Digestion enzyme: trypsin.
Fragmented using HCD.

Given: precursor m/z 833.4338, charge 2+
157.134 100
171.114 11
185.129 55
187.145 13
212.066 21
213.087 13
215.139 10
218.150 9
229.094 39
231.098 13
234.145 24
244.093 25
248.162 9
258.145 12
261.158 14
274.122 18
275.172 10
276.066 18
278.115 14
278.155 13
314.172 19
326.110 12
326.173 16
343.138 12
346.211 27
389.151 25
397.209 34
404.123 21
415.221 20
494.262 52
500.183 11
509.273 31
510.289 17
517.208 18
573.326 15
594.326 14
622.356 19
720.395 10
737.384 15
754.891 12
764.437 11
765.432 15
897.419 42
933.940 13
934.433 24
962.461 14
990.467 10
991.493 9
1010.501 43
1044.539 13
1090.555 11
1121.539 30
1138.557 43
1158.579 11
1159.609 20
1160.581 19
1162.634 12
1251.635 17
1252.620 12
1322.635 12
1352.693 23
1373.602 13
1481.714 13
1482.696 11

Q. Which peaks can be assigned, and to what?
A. 275.172: y2 +QK, 346.211: y3 +A, 509.273: y4 +Y, 622.356: y5 +I, 737.384: y6 +D, 897.419: y7 +C[Carbamidomethyl], 1010.501: y8 +L, 1138.557: y9 +Q, 1251.635: y10 +L, 1352.693: y11 +T, 185.129: b2 +AI, 314.172: b3 +E, 415.221: b4 +T, 258.145: y2-NH3, 1121.539: y9-NH3, 397.209: b4-H2O, 510.289: b5-H2O, 157.134: a2, 187.145: int TL-CO, 213.087: int ET-H2O, 215.139: int TL, 231.098: int ET, 276.066: int C[Carbamidomethyl]D

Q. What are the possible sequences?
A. AIETLQLC[Carbamidomethyl]DIYAQK
Confidence: 99%
Other contenders: none
Probably mixed in: IC[Carbamidomethyl]DQISDAILDSC[Carbamidomethyl]LREDPYSK, charge 3, m/z 833.39; its peaks: 234.145: y2, 274.122: b2, 389.151: b3, 494.262: y4, 517.208: b4, 1482.696: y12